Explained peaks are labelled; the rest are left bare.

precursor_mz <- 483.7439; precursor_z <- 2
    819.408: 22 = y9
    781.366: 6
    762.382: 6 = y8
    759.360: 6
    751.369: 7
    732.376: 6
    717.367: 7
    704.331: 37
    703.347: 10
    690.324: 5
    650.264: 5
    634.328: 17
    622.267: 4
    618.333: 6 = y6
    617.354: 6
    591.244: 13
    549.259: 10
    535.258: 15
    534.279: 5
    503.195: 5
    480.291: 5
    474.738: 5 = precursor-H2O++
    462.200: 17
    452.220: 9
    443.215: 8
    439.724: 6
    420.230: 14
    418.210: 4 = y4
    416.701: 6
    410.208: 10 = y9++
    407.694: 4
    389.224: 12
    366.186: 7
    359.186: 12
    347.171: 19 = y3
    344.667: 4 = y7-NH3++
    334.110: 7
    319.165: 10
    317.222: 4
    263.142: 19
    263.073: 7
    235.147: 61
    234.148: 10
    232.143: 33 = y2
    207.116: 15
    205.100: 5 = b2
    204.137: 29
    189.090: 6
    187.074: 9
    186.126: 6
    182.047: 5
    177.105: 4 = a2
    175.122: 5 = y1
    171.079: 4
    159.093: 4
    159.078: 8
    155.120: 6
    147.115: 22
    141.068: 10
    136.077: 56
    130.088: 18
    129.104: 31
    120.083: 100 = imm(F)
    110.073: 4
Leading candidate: FGGSSLADGR
Assignment confidence: 95%
Modifications: none
Precursor mass error: +17.1 ppm
Bonds covered: 7 of 9
Probable co-eluting peptide: FSDHYLGK, charge 2, m/z 483.74; its peaks: 147.115 (y1), 204.137 (y2), 317.222 (y3), 480.291 (y4), 650.264 (b5), 732.376 (y6)

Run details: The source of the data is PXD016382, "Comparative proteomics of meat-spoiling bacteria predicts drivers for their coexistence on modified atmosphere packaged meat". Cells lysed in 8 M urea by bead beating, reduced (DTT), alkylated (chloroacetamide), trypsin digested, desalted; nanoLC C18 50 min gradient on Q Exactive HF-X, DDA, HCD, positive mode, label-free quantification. Conditions of this sample: material: bacterial cells; medium: meat simulation medium; time: exponential growth phase. Enzyme: trypsin. Setup: Q Exactive HF-X, HCD.